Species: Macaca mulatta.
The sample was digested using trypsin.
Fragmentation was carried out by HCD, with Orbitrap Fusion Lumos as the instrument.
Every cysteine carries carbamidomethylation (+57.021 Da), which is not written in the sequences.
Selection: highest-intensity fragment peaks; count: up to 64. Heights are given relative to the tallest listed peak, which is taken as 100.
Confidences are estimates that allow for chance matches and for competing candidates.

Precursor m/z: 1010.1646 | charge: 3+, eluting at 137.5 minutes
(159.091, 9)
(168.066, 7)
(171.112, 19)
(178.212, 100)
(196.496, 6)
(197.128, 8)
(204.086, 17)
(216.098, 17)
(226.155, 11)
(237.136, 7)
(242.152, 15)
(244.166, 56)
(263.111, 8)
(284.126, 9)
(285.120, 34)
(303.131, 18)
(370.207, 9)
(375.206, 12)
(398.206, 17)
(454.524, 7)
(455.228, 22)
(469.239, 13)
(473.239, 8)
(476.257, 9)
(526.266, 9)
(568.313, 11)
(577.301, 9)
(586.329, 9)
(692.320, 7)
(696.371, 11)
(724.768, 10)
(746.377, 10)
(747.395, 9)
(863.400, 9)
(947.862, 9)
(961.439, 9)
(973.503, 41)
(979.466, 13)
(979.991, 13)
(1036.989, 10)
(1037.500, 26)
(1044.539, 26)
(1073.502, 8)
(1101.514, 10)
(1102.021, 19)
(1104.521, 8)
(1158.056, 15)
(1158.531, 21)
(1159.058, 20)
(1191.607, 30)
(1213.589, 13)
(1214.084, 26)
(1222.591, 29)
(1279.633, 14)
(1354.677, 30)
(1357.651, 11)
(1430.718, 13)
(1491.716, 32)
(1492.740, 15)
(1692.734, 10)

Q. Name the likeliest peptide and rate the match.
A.
  AVSGGTIQIEN[Deamidated]GYFVHYFAPEGLTTMPK	0.95

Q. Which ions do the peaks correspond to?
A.
b(2): 171.112
internal-GGT: 216.098
y(2)-H2O: 226.155
internal-VH: 237.136
internal-IQ: 242.152
y(2): 244.166
internal-PEG: 284.126
internal-SGGT: 303.131
y(3): 375.206
b(6)-H2O: 455.228
b(6): 473.239
y(4): 476.257
b(7)-H2O: 568.313
y(5): 577.301
b(7): 586.329
b(8)-H2O: 696.371
y(13)++: 746.377
y(7): 747.395
y(9): 973.503
y(17)++: 979.466
y(18)++: 1036.989
y(10): 1044.539
y(19)++: 1101.514
y(19)++ M+1: 1102.021
y(20)++: 1158.056
y(11): 1191.607
y(21)-NH3++: 1213.589
y(21)-NH3++ M+1: 1214.084
y(12): 1354.677
y(24)++: 1357.651
y(13): 1491.716

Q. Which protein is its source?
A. Inter-alpha-trypsin inhibitor heavy chain 4 (ITIH4, F7GAG4), residues 246 to 273; number of other genes with the same peptide: 1.